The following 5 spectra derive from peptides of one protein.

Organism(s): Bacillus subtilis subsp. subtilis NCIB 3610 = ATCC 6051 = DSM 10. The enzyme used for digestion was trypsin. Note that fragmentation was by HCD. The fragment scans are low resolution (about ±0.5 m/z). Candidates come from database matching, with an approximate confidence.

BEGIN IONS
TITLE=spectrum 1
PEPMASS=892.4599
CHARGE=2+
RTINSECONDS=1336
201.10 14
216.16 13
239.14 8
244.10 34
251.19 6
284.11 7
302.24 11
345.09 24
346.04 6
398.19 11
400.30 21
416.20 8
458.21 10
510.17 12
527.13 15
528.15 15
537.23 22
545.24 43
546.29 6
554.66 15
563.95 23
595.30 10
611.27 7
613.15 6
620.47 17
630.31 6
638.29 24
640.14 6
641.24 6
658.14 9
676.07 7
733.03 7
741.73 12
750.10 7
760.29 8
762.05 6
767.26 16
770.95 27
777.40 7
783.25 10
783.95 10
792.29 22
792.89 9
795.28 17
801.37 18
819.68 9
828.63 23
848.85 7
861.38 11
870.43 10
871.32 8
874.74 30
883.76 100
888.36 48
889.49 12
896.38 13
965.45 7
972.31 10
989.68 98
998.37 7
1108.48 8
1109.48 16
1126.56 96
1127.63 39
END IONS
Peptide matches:
* SLTNELHTSYTHRPK [near certain, 99%]
Peak annotations:
* 883.76 = precursor-H2O++
* 989.68 = y8
* 1126.56 = y9
* 888.36 = y7
* 545.24 = b5
* 1127.63 = y9 isotope
* 244.10 = y2
* 770.95 = b13++
* 638.29 = y5
* 563.95 = y9++
* 537.23 = y4
* 792.29 = y13++
* 400.30 = y3
* 801.37 = y6
* 795.28 = b7
* 620.47 = y10++
* 1109.48 = y9-NH3
* 528.15 = b5-NH3
* 527.13 = b5-H2O
* 201.10 = b2
* 896.38 = b8
* 741.73 = y12++
* 889.49 = y7 isotope
* 302.24 = b3
* 398.19 = b4-H2O
* 870.43 = y7-H2O
* 658.14 = b6
* 1108.48 = y9-H2O
* 416.20 = b4
* 284.11 = b3-H2O
* 777.40 = b7-H2O
* 965.45 = b9-H2O
* 848.85 = y14++
* 611.27 = y10-H2O++
* 630.31 = a6
* 546.29 = b5 isotope
* 641.24 = b6-NH3
* 640.14 = b6-H2O

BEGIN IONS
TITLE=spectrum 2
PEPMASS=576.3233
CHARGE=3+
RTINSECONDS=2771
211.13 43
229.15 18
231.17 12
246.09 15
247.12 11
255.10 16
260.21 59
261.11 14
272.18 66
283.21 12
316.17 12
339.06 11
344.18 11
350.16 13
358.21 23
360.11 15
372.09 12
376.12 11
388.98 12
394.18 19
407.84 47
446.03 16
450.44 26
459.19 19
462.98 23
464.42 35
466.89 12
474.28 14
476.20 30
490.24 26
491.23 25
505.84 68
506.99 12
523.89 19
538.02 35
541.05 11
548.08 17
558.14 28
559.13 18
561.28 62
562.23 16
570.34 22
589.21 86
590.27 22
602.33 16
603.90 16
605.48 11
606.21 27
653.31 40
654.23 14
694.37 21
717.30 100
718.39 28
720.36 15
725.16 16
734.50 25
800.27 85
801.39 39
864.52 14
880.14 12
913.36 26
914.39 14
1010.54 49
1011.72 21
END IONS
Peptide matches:
* DRFGIKPLFYTELK [near certain, 99%]
Peak annotations:
* 717.30 = b6
* 589.21 = b5
* 800.27 = y6
* 505.84 = y8++
* 272.18 = b2
* 260.21 = y2
* 1010.54 = y8
* 407.84 = b7++
* 653.31 = y5
* 801.39 = y6 isotope
* 538.02 = b9++ or y13+++
* 464.42 = b8++
* 476.20 = b4
* 718.39 = b6 isotope
* 913.36 = y7
* 490.24 = y4
* 734.50 = b12++
* 590.27 = b5 isotope
* 1011.72 = y8 isotope
* 459.19 = b4-NH3
* 255.10 = b2-NH3
* 914.39 = y7 isotope
* 654.23 = y5 isotope

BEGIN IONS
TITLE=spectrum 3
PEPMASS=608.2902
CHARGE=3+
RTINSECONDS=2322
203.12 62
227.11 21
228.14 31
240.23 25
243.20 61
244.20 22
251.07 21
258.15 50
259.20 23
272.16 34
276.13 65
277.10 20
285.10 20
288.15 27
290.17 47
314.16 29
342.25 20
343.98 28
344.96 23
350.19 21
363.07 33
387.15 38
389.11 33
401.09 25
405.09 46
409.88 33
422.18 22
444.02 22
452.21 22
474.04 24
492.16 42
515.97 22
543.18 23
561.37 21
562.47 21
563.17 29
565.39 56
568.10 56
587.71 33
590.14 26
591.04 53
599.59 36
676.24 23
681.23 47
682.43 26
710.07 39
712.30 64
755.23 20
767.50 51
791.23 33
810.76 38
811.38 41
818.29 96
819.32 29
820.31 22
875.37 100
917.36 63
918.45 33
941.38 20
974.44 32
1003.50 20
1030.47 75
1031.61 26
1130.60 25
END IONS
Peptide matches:
* TTSDC(cam)EVIVHLYEEK [near certain, 99%]
Peak annotations:
* 818.29 = y6
* 1030.47 = y8
* 276.13 = y2
* 917.36 = y7
* 568.10 = y4
* 565.39 = y9++
* 767.50 = y12++
* 290.17 = b3
* 681.23 = y5
* 405.09 = y3 or b4
* 710.07 = y11++ or b12++
* 810.76 = y13++
* 918.45 = y7 isotope
* 819.32 = y6 isotope
* 682.43 = y5 isotope
* 1031.61 = y8 isotope
* 676.24 = b6-H2O
* 515.97 = y8++

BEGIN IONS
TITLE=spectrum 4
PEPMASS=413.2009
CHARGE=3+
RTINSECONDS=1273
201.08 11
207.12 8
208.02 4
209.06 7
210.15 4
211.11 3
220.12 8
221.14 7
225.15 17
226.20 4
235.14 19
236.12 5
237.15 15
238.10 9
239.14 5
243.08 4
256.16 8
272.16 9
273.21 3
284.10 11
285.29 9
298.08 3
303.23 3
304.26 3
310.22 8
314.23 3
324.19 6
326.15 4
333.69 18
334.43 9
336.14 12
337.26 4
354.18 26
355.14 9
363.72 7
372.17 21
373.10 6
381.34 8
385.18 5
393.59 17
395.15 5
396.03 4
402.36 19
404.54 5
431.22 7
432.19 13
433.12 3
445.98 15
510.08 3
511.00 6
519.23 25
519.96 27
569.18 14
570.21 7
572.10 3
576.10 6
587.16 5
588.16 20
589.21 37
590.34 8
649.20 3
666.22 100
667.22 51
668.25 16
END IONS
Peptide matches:
* SLFSHPHC(cam)PR [near certain, 99%]
Peak annotations:
* 666.22 = y5
* 667.22 = y5 isotope
* 519.23 = y8++
* 402.36 = y6++
* 333.69 = y5++
* 445.98 = y7++
* 569.18 = y4
* 432.19 = y3
* 201.08 = b2
* 272.16 = y2
* 433.12 = y3 isotope

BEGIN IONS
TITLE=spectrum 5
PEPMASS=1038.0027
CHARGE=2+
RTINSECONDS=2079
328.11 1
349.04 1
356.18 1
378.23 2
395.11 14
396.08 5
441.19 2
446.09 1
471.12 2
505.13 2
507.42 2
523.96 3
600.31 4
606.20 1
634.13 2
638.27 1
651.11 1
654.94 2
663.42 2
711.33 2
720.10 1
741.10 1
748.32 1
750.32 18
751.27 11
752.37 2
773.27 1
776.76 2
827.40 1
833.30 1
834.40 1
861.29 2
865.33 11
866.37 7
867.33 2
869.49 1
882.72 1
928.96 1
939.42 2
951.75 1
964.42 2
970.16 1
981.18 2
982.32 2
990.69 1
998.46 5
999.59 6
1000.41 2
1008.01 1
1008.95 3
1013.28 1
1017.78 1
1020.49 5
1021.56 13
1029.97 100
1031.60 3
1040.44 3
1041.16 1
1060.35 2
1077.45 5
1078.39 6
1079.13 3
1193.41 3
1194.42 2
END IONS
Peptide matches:
* QGYRENLHPDDLIEGYR [near certain, 99%]
Peak annotations:
* 1029.97 = precursor-NH3++
* 750.32 = y6
* 395.11 = y3
* 865.33 = y7
* 751.27 = y6 isotope
* 866.37 = y7 isotope
* 1078.39 = b9-NH3
* 998.46 = b8
* 396.08 = y3 isotope
* 1193.41 = b10-NH3
* 634.13 = b5
* 861.29 = b7
* 1194.42 = b10-NH3 isotope

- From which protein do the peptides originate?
  Asparagine synthetase [glutamine-hydrolyzing] 2 (asnH, P42113).

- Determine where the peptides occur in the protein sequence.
  TTSDCEVIVHLYEEK (97-111), DRFGIKPLFYTELK (140-153), SLFSHPHCPR (164-173), QGYRENLHPDDLIEGYR (237-253), SLTNELHTSYTHRPK (517-531).

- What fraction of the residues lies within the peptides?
  The coverage comes to 71 of 747 residues, or 10%.